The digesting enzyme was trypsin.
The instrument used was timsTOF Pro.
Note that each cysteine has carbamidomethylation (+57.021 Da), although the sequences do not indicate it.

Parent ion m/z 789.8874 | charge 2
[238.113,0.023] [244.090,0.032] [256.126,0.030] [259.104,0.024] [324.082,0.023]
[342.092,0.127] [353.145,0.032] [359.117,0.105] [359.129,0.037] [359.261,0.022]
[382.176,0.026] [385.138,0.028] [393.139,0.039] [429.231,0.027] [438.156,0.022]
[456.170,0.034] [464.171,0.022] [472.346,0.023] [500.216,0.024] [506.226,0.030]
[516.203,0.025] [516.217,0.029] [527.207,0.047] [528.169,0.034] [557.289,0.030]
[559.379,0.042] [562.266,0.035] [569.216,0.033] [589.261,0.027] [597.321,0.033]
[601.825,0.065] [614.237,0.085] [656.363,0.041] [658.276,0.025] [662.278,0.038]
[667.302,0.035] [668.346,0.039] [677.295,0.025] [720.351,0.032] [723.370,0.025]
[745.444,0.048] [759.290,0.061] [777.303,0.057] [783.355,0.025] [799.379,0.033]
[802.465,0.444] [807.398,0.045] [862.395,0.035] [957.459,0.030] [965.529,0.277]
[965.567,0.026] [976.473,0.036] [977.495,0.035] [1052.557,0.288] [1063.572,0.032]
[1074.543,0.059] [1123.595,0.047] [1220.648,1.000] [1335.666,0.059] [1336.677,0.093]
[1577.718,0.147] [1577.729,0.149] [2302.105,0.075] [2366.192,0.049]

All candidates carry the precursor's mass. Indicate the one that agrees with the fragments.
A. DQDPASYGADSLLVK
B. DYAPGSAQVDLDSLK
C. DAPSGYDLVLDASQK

Chosen: A (DQDPASYGADSLLVK). The counts of b and y ions that match are 17 for A, 1 for B and 0 for C.

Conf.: 99%
Fragment assignments:
b2 244.090
PAS internal 256.126
b3-NH3 342.092
b3 359.117
y3 359.261
DSLL internal 429.231
b4-H2O 438.156
b4 456.170
y4 472.346
b5 527.207
y5 559.379
y12-H2O++ 601.825
b6 614.237
y13++ 668.346
y14-H2O++ 723.370
y7 745.444
b7-H2O 759.290
b7 777.303
y8 802.465
y9 965.529
y10 1052.557
y11 1123.595
y12 1220.648
y13 1335.666
y13 iso1 1336.677